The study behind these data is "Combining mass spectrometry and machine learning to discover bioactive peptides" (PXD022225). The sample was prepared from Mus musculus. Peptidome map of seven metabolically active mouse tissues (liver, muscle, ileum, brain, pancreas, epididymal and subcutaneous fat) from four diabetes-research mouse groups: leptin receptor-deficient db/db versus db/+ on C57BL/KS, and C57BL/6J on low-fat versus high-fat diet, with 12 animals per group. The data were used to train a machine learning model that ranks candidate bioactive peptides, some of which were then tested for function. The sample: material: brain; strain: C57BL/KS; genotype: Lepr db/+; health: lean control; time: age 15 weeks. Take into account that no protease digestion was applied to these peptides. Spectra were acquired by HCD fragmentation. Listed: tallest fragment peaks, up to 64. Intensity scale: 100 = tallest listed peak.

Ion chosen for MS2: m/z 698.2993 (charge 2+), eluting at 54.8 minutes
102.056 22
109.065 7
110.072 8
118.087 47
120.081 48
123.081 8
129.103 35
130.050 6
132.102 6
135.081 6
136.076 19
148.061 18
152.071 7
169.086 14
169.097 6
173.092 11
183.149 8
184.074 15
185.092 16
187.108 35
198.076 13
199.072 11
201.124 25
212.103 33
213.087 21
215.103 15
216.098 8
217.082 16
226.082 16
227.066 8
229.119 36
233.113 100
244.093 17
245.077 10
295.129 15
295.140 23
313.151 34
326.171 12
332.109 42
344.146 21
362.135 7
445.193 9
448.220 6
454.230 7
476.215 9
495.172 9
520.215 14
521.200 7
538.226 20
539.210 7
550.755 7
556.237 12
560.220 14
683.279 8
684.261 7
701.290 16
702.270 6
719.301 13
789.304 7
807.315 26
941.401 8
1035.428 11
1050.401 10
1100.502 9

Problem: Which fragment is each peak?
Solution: 118.087 y1 +V; 233.113 y2 +D; 244.093 b2 +EN; 556.237 b5 +PNT; 719.301 b6 +Y; 1050.401 b9 +SED; 215.103 y2-H2O; 226.082 b2-H2O; 227.066 b2-NH3; 538.226 b5-H2O; 539.210 b5-NH3; 701.290 b6-H2O; 702.270 b6-NH3; 789.304 b7-NH3; 102.056 a1; 216.098 a2; 313.151 a3; 332.109 int(SED); 344.146 int(DLD); 445.193 int(SEDL); 476.215 int(PNTY); 495.172 int(YSED); 136.076 Imm-Y

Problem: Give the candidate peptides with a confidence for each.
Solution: ENPNTYSEDLDV
Assignment confidence: 99%

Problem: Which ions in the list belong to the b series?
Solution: b2, b5, b6 and b9.

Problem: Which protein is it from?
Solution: Proenkephalin-B (Pdyn, O35417), residues 237 to 248.

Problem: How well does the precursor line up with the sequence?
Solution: The calculated m/z is 698.2992, so the error is +0.2 ppm.